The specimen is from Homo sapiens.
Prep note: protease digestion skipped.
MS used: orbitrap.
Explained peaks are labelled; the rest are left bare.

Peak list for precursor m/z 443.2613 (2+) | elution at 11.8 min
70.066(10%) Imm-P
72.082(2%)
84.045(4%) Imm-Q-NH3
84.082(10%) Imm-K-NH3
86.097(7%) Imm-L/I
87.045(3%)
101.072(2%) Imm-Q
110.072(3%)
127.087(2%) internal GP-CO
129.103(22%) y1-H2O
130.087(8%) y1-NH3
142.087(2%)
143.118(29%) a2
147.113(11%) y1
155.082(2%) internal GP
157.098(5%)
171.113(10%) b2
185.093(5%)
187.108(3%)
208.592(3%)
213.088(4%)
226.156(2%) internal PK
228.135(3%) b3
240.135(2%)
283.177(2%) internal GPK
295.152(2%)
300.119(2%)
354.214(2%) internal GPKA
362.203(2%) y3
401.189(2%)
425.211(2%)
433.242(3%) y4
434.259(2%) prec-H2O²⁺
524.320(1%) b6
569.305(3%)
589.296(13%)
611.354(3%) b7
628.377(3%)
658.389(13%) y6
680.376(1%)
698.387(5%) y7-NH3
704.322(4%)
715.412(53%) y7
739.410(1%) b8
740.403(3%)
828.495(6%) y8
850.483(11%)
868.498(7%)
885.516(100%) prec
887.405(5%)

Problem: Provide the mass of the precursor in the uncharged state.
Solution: 884.508 Da, from (m/z − 1.00728) × 2.

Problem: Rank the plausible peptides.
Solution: GLGPKASQK
Estimated confidence: 0.99

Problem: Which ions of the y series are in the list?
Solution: y1, y3, y4, y6, y7 and y8.

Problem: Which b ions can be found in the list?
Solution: b2, b3, b6, b7 and b8.

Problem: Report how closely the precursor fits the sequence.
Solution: The theoretical m/z is 443.2613, which gives an error of +0.1 ppm.

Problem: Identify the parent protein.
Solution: H/ACA ribonucleoprotein complex subunit DKC1 (DKC1, O60832), residues 381 to 389.